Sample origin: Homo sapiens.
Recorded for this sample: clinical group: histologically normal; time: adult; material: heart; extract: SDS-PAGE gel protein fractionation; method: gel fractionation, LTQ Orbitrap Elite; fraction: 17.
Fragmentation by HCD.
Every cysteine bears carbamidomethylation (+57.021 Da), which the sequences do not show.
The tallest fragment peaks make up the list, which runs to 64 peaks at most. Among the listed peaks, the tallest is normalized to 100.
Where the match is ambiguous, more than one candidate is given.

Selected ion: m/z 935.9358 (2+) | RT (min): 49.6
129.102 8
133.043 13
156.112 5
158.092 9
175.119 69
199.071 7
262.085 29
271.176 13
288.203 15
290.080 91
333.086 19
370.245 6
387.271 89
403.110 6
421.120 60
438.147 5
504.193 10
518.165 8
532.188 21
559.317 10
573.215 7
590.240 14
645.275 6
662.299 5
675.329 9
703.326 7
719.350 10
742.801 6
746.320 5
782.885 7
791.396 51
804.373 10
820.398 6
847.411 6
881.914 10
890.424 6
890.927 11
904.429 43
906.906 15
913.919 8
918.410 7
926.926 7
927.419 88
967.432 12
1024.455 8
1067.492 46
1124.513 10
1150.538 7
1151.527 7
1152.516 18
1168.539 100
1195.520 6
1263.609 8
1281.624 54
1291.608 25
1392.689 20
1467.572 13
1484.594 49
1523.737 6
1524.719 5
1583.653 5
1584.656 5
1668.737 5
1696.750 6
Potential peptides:
* [+43.0058]-TGEMKITYGQCGDVLR - probable, 90%
Modifications: carbamylation on the N-terminus | Theoretical neutral mass: 1869.8713 Da | Species: Homo sapiens | Neutral mass: 1869.857 Da | Order taken from the database: T1-K5, G12-D13
Matched peaks:
ion	m/z
y1	175.119
y2	288.203
y3	387.271
y5	559.317
y6	719.350
y7	847.411
y8	904.429
y9	1067.492
y10	1168.539
y11	1281.624
b13²⁺	742.801
b15	1696.750
y1-NH3	158.092
y2-NH3	271.176
y3-NH3	370.245
y10-H2O	1150.538
y11-H2O	1263.609
y12-NH3	1392.689
y13-NH3	1523.737
b13-NH3	1467.572
precursor-H2O²⁺	926.926
precursor-NH3²⁺	927.419
internal CGD	333.086
immonium C(cam)	133.043